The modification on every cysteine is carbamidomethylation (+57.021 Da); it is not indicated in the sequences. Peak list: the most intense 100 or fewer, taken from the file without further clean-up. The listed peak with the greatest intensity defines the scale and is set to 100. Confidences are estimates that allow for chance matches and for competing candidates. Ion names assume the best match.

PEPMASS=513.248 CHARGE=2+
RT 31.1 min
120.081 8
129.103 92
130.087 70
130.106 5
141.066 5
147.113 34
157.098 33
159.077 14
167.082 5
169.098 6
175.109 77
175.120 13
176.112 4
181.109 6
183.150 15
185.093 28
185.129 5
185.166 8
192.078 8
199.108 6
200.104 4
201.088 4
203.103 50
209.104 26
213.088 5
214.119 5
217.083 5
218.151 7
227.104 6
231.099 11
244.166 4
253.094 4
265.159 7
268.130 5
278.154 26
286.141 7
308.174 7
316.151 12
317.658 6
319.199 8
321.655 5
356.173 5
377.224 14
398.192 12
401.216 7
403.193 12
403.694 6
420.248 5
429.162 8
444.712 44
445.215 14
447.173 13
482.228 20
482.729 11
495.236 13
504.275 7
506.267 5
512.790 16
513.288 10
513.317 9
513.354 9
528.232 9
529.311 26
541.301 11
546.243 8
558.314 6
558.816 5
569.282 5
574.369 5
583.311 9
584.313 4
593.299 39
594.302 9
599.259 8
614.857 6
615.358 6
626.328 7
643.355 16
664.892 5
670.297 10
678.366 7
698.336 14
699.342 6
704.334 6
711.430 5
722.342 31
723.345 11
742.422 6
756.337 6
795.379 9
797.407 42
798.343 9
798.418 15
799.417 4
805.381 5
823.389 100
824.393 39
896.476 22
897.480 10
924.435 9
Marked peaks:
823.389 → y7
129.103 → y1-H2O
175.109 → a2
130.087 → y1-NH3
203.103 → b2
824.393 → y7 iso1
593.299 → y5
147.113 → y1
722.342 → y6
185.093 → b2-H2O
278.154 → y2
377.224 → y3
447.173 → internal TESE
403.193 → y7-H2O++
316.151 → internal SEV
723.345 → y6 iso1
924.435 → y8
594.302 → y5 iso1
286.141 → b3-H2O
403.694 → y7-H2O++ iso1
704.334 → y6-H2O
506.267 → y4
130.106 → y1-H2O iso1
805.381 → y7-H2O
176.112 → a2 iso1
Candidate: TTTESEVMK
Posterior probability: 0.99
Modifications: none
Formula: C41H72N10O18S
Calculated mass: 1024.4747 Da
Explained intensity: 49%
Bonds covered: 8 of 8
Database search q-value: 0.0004
Species: Homo sapiens
Order not fixed by the main ion series: none

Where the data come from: Taxonomy: Homo sapiens. The sample: strain: A375 melanoma cell line; material: cells; extract: streptavidin enrichment of biotinylated proteins. Proteins were subjected to digestion with trypsin. Peptides were fragmented with HCD and the spectra were recorded on Q Exactive.